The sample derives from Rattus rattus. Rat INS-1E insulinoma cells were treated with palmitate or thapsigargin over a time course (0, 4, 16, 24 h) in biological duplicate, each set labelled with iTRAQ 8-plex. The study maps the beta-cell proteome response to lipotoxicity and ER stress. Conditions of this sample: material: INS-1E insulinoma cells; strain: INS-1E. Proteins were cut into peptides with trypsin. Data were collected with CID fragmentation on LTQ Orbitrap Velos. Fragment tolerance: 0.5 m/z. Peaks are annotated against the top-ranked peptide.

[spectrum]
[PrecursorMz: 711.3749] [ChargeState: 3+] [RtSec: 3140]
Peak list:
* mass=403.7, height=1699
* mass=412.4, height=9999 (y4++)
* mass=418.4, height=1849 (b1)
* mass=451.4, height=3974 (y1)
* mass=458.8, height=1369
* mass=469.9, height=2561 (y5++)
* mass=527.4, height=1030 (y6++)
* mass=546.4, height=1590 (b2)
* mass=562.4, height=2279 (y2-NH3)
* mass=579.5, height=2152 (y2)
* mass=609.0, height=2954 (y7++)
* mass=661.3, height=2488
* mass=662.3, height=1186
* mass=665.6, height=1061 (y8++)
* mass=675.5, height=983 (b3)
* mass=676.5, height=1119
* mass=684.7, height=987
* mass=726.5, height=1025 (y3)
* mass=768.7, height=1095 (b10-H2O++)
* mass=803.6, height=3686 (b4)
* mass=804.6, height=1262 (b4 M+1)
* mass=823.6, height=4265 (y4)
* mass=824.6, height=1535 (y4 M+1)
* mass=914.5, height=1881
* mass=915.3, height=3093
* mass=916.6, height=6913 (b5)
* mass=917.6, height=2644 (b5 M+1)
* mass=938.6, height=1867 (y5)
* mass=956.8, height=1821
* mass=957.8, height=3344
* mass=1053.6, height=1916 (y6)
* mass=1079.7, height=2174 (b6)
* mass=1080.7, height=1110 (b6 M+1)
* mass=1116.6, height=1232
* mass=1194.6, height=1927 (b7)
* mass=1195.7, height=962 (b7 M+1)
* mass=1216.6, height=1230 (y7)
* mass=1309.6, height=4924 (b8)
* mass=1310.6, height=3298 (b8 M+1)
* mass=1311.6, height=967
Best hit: [+304.2054]-LQEQIYDDPM[+15.9949]QK[+304.2054]
ID confidence: secure
PTMs: an iTRAQ 8-plex tag on the N-terminus, oxidation on M10 and an iTRAQ 8-plex tag on K12
Elemental formula: C79[13C]14H150N22[15N]2O30S
Monoisotopic mass: 2131.1081 Da
Precursor mass error: -2.4 ppm
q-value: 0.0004
Source protein: Protein piccolo (Pclo, Q9JKS6)
Protein positions: 1942-1953
Order not fixed by the main ion series: none